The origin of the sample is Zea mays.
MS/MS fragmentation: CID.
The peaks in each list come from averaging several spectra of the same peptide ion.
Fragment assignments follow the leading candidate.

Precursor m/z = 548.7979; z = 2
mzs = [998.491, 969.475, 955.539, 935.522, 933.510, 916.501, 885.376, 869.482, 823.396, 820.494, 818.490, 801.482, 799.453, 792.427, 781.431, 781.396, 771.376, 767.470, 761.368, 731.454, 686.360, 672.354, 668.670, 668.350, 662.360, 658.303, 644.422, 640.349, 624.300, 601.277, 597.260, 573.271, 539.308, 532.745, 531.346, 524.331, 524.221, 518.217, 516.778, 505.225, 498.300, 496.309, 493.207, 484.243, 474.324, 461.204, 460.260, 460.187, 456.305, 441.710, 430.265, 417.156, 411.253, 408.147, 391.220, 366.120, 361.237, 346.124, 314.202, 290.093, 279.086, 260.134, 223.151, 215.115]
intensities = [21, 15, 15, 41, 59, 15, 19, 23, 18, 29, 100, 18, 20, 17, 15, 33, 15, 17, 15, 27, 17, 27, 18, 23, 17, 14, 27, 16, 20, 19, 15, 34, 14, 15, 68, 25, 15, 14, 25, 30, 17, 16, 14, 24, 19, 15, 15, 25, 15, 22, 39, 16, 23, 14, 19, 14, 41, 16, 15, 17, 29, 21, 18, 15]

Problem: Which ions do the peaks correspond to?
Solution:
b(2) 279.09
internal DSS 290.09
y(6)-NH3^2 314.20
y(3) 361.24
b(3) 366.12
y(4)-H2O 456.31
y(4) 474.32
y(5) 531.35
y(6) 644.42
y(7) 731.45
y(8)-NH3 801.48
y(8) 818.49
y(9)-NH3 916.50
y(9) 933.51

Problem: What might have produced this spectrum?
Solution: YDSSLGLLTK, probability 99%

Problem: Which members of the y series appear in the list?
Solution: y3, y4, y5, y6, y7, y8 and y9.

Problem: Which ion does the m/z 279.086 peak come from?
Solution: The ion b(2) gives the peak at m/z 279.086; it corresponds to the first 2 residues (YD), charge 1+.

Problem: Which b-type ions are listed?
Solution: b2 and b3.